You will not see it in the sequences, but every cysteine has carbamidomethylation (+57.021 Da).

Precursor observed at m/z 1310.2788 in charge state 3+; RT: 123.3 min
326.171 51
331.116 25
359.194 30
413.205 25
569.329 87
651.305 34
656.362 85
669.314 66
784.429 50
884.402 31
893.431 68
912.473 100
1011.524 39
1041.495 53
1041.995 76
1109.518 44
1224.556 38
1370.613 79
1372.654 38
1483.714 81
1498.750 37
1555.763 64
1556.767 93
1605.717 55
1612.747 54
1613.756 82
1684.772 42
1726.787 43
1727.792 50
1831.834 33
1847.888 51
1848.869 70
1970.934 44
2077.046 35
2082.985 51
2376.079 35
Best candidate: DIHGVELESENFIENGANIYEGDSGDLVQQSPLDPK
Probability correct: 90%
Elemental formula: C169H258N44O64; Calculated monoisotopic mass: 3927.8287 Da; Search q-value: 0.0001; From protein: LIM domain and actin binding 1 (Lima1, G3HX69); Position in protein: 668-703; Precursor neutral mass: 3927.815 Da; Residues whose order the peaks leave open: D1-E6, L7-E8, S9-E10, N11-F12, G16-I19, D23-V28, P32-L33, D34-K36
Ion assignments: internal-PLD (326.17) | y3+ (359.19) | internal-SPLD (413.21) | y5+ (569.33) | b6+ (651.31) | y6+ (656.36) | y7+ (784.43) | b8+ (893.43) | y8+ (912.47) | b19++ (1041.50) | b19++ isotope (1042.00) | b10+ (1109.52) | b12+ (1370.61) | b13+ (1483.71) | y14+ (1498.75) | y15+ (1555.76) | y15+ isotope (1556.77) | b14+ (1612.75) | b14+ isotope (1613.76) | y16+ (1684.77) | b15+ (1726.79) | b15+ isotope (1727.79) | y17+ (1847.89)

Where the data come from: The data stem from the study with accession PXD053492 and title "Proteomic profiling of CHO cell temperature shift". organism=Cricetulus griseus. Recorded for this sample: strain: CHO-K1 (monoclonal antibody producing); material: cells; medium: SFM-II; treatment: 37 °C (no shift). Proteins were proteolysed with trypsin. Fragmentation: HCD; instrument: Orbitrap Eclipse.